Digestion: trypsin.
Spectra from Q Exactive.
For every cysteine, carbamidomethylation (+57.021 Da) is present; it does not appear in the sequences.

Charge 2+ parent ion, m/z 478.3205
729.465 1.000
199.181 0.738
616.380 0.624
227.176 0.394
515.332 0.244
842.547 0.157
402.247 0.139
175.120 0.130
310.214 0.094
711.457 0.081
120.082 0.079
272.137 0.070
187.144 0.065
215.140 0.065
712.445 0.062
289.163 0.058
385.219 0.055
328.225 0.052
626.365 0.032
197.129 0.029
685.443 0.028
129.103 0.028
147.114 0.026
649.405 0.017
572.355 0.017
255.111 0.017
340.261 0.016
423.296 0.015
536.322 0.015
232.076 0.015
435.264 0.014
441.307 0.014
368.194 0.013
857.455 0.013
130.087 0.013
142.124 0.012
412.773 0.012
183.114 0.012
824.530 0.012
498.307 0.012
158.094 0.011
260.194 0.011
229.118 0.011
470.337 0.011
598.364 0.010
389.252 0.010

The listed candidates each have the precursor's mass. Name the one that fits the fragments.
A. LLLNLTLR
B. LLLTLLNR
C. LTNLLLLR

Candidate B: LLLTLLNR.

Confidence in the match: secure
Identified fragments:
158.094 → y1-NH3
175.120 → y1
187.144 → internal-LT-CO
197.129 → internal-LT-H2O
199.181 → a2
215.140 → internal-LT
227.176 → b2
272.137 → y2-NH3
289.163 → y2
310.214 → internal-LLT-H2O
328.225 → internal-LLT
340.261 → b3
385.219 → y3-NH3
402.247 → y3
412.773 → y7-H2O^2
423.296 → b4-H2O
441.307 → b4
498.307 → y4-NH3
515.332 → y4
598.364 → y5-H2O
616.380 → y5
711.457 → y6-H2O
712.445 → y6-NH3
729.465 → y6
842.547 → y7